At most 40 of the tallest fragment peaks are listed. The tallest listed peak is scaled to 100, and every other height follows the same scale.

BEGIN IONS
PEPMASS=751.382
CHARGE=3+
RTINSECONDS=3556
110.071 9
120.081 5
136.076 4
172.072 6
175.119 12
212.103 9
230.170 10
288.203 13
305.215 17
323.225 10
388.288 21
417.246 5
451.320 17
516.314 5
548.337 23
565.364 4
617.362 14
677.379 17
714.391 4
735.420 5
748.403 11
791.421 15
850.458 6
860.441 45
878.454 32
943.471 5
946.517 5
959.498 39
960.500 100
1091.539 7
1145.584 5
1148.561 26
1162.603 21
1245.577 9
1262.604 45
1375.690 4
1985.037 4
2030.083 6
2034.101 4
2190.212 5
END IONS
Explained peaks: 175.119 y1 +R; 288.203 y2 +L; 417.246 y3 +E; 516.314 y4 +V; 617.362 y5 +T; 748.403 y6 +M; 959.498 y8 +PN; 548.337 b2 +K(tmtpro)D; 677.379 b3 +E; 791.421 b4 +N; 878.454 b5 +S; 1162.603 b8 +ING; 860.441 b5-H2O; 1145.584 b8-NH3; 850.458 a5; 172.072 internal NG; 212.103 internal PN; 305.215 intact tag
Best candidate: K(tmtpro)DENSINGMPNMTVELR
Probability correct: 99%
Elemental formula: C87[13C]7H159N25[15N]2O32S2
Monoisotopic mass: 2251.1261 Da
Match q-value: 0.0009
Source protein: Glycogen debranching enzyme (Agl, A6HVA9)
Residues: 791-807
Species: Rattus norvegicus
Precursor neutral mass: 2251.124 Da
Residues the ladder does not order: K1-D2, I6-G8, P10-N11

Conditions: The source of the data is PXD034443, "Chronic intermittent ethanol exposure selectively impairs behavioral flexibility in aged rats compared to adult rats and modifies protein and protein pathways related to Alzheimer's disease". Sample: Rattus norvegicus. The sample: material: hippocampus; time: young adult (8 weeks old at start); tmt mix: ethanol gavage and water gavage rats; fraction: 17. Protease for the digest: trypsin. For these measurements the instrument was Q Exactive HF.